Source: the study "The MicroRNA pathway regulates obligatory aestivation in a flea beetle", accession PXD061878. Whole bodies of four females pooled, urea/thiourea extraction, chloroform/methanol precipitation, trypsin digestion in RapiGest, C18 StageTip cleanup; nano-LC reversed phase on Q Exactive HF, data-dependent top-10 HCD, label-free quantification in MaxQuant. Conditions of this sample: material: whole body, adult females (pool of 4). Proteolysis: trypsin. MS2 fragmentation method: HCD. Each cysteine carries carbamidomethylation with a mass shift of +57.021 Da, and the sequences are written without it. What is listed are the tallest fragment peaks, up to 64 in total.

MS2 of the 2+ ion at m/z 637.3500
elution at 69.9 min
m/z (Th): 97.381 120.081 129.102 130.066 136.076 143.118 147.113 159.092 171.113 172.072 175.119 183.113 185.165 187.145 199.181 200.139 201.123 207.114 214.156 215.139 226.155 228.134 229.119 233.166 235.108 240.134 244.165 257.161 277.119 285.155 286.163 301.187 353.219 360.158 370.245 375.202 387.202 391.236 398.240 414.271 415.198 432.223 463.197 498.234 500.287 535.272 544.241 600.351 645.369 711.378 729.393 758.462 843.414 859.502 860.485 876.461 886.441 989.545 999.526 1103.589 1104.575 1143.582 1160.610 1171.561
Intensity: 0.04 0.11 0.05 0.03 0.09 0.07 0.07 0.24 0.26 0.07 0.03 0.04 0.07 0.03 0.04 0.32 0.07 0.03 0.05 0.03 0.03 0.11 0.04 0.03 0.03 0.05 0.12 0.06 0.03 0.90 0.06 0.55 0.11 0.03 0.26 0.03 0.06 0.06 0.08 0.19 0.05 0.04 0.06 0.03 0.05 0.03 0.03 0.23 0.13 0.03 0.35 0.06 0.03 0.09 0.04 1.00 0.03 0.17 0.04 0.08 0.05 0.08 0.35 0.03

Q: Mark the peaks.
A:
- 120.08: imm. F
- 129.10: y1-H2O
- 143.12: a2
- 147.11: y1
- 159.09: imm. W
- 171.11: b2
- 172.07: int. GN
- 200.14: int. NI-CO
- 226.16: y2-H2O
- 228.13: int. NI
- 244.17: y2
- 257.16: a3
- 277.12: int. FE
- 285.16: b3
- 301.19: y3
- 370.25: a4
- 375.20: int. NIF
- 398.24: b4
- 414.27: y4
- 432.22: int. GNIF
- 463.20: int. FEW
- 600.35: y5
- 711.38: y6-H2O
- 729.39: y6
- 876.46: y7
- 989.55: y8
- 1103.59: y9
- 1143.58: y10-NH3
- 1160.61: y10

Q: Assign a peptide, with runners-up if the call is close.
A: IGNIFEWIGPK (high)

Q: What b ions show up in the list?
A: b2, b3 and b4.

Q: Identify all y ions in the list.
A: y1, y2, y3, y4, y5, y6, y7, y8, y9 and y10.